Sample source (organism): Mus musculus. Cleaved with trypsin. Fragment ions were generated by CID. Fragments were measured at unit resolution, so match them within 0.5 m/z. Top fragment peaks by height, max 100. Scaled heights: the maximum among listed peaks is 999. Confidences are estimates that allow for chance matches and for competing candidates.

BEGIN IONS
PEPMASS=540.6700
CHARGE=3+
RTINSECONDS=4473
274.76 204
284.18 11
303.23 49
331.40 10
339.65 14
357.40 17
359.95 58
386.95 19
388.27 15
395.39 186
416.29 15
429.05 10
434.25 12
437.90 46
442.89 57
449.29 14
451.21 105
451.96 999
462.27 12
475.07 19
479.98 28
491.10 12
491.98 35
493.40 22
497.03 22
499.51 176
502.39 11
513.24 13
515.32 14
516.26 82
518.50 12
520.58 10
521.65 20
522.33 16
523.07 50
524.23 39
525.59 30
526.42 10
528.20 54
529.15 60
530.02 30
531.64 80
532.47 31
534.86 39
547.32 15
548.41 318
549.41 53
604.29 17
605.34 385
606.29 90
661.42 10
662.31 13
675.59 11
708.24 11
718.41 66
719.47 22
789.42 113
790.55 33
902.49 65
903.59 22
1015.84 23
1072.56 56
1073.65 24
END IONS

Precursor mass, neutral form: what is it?
First m/z − 1.00728, then × 3: 1618.988 Da.

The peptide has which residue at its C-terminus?
K (lysine).

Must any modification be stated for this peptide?
Yes, the peptide is modified: a TMTpro tag on the N-terminus and a TMTpro tag on K9.

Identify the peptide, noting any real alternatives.
(+304.21)-ELNQLLGPK(+304.21), very high

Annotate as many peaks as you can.
451.21 = y1; 548.41 = y2; 274.76 = y2++; 605.34 = y3; 303.23 = y3++; 718.41 = y4; 359.95 = y4++; 789.42 = b4; 395.39 = b4++; 902.49 = b5; 451.96 = b5++; 1072.56 = b7; 442.89 = b5-H2O++; 499.51 = b6-H2O++; 549.41 = y2 iso1; 606.29 = y3 iso1; 719.47 = y4 iso1; 790.55 = b4 iso1; 903.59 = b5 iso1

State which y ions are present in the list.
y1, y2, y3 and y4.

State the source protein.
N-acyl-aromatic-L-amino acid amidohydrolase (carboxylate-forming) (Acy3, Q91XE4), residues 95 to 103.

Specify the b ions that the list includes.
b4, b5 and b7.